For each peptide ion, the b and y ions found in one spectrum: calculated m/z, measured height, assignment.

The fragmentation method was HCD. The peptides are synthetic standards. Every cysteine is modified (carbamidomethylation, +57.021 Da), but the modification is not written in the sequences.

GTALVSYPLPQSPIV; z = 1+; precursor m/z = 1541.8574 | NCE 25
[328.223] 34 y3
[343.198] 14 b4
[415.255] 58 y4
[442.266] 42 b5
[529.298] 22 b6
[640.366] 952 y6
[692.361] 76 b7
[753.451] 19 y7
[789.414] 27 b8
[850.503] 999 y8
[902.498] 145 b9
[999.551] 12 b10
[1013.567] 189 y9
[1100.599] 157 y10
[1127.609] 84 b11
[1199.667] 24 y11
[1214.642] 161 b12
[1312.751] 10 y12
[1383.788] 10 y13
[1424.778] 38 b14

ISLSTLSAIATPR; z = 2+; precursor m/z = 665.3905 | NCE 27
[175.119] 66 y1
[201.123] 766 b2
[272.172] 211 y2
[314.207] 65 b3
[373.219] 258 y3
[401.239] 95 b4
[444.257] 291 y4
[502.287] 121 b5
[557.341] 290 y5
[615.371] 27 b6
[628.378] 292 y6
[715.410] 999 y7
[828.494] 463 y8
[929.541] 410 y9
[1016.573] 753 y10
[1216.690] 154 y12

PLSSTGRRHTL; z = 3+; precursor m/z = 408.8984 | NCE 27
[132.102] 3 y1
[211.144] 53 b2
[233.150] 6 y2
[298.176] 6 b3
[350.193] 4 b7^2
[370.208] 8 y3
[420.744] 6 y7^2
[464.260] 39 y8^2
[486.256] 9 b5
[507.776] 999 y9^2
[547.297] 9 b10^2
[564.318] 889 y10^2

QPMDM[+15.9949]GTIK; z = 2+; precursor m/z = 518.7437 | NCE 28
[147.113] 804 y1
[260.197] 307 y2
[361.245] 107 y3
[406.188] 432 y7^2
[418.266] 539 y4
[454.714] 260 y8^2
[565.301] 489 y5
[680.328] 999 y6
[811.369] 792 y7
[908.422] 27 y8

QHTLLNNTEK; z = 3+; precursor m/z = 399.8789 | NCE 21
[147.113] 75 y1
[266.125] 58 b2
[303.148] 141 y5^2
[359.690] 64 y6^2
[377.203] 202 y3
[480.257] 769 b4
[491.246] 452 y4
[593.341] 179 b5
[605.289] 999 y5
[718.373] 63 y6

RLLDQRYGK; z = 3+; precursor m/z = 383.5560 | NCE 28
[147.113] 60 y1
[204.134] 50 y2
[262.153] 5 y4^2
[270.192] 124 b2
[326.182] 690 y5^2
[367.198] 51 y3
[383.277] 105 b3
[383.696] 10 y6^2
[391.735] 164 b6^2
[440.238] 12 y7^2
[473.267] 41 b7^2
[496.780] 11 y8^2
[498.303] 999 b4
[501.778] 214 b8^2
[626.362] 17 b5
[651.357] 38 y5
[766.384] 30 y6
[879.468] 15 y7
[992.552] 5 y8

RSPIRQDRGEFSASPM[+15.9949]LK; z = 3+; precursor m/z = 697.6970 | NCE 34
[147.113] 999 y1
[260.197] 558 y2
[427.236] 717 b7^2
[504.285] 219 y4
[505.286] 169 b8^2
[598.318] 155 b10^2
[619.814] 147 y11^2
[662.354] 636 y6
[750.887] 194 b13^2
[794.403] 279 b14^2
[842.929] 214 b15^2
[853.464] 251 b7
[875.949] 667 y15^2
[916.447] 304 b16^2

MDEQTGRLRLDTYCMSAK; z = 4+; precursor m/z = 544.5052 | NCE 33
[147.113] 125 y1
[218.150] 52 y2
[247.075] 46 b2
[305.182] 38 y3
[436.222] 23 y4
[557.948] 9 y14^3
[596.253] 24 y5
[600.635] 63 y15^3
[643.649] 284 y16^3
[658.325] 20 b11^2
[676.969] 32 b17^3
[679.334] 21 y11^2
[681.991] 999 y17^3
[708.849] 22 b12^2
[790.380] 22 b13^2
[860.364] 43 y7
[870.396] 38 b14^2
[935.916] 40 b15^2
[1088.475] 7 y9